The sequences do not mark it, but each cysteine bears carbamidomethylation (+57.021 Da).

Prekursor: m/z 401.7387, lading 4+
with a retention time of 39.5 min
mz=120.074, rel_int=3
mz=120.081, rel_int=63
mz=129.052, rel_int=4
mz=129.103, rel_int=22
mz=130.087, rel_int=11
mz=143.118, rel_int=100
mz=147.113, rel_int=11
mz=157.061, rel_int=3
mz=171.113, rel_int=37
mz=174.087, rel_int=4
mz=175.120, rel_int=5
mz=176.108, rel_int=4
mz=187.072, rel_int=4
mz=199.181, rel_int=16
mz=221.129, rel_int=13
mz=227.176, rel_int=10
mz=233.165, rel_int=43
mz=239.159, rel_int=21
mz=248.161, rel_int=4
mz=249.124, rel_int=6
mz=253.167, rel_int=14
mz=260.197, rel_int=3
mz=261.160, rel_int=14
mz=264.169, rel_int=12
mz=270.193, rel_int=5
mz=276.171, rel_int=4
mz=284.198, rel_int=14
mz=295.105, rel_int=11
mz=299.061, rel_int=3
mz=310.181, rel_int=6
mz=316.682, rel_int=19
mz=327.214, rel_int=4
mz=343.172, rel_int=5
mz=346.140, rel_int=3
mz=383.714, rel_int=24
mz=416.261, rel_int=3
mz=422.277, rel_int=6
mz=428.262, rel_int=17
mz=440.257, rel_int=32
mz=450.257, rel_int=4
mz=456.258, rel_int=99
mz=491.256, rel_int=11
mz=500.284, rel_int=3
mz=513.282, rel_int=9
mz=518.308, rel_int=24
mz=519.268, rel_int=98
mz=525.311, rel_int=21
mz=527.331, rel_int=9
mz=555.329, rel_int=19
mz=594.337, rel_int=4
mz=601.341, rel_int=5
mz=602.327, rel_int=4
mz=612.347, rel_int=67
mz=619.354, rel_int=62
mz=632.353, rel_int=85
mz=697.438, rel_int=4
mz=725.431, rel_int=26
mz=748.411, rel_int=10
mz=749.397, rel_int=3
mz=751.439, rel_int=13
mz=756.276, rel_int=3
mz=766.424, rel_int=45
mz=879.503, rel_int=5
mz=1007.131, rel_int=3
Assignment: LRGEVGLLFTNRTK
Estimated confidence: confident
Modifications: none; Mass error: +3.2 ppm; Explained intensity: 80%; Cleavages seen: 11 of 13; Taxon: Homo sapiens; Precursor neutral mass: 1602.926 Da; Order not shown by the fragments: L1-R2, N11-R12
Fragment assignments: internal GL-CO (143.118), b4 (456.258), internal FTNR (519.268), b6 (612.347), imm. F (120.081), y5 (619.354), y6 (766.424), internal LF-CO (233.165), internal GL (171.113), y7++ (440.257), b7 (725.431), y6++ (383.714), y4 (518.308), y1-H2O (129.103), y9++ (525.311), b5 (555.329), a4 (428.262), internal LL-CO (199.181), b2-NH3 (253.167), internal LF (261.160), internal GLL (284.198), internal FT-CO (221.129), y1-NH3 (130.087), y1 (147.113), internal LL (227.176), y6-H2O (748.411), a5 (527.331), internal FT (249.124), y5++ (310.181), y7 (879.503), y5-H2O (601.341), internal RGE (343.172), b2 (270.193), b6-H2O (594.337), a7 (697.438), b3 (327.214), y5-NH3 (602.327), internal GE (187.072), y2 (248.161), y6-NH3 (749.397)

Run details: Source species: Homo sapiens. The digesting enzyme was trypsin. Precursors were fragmented using HCD.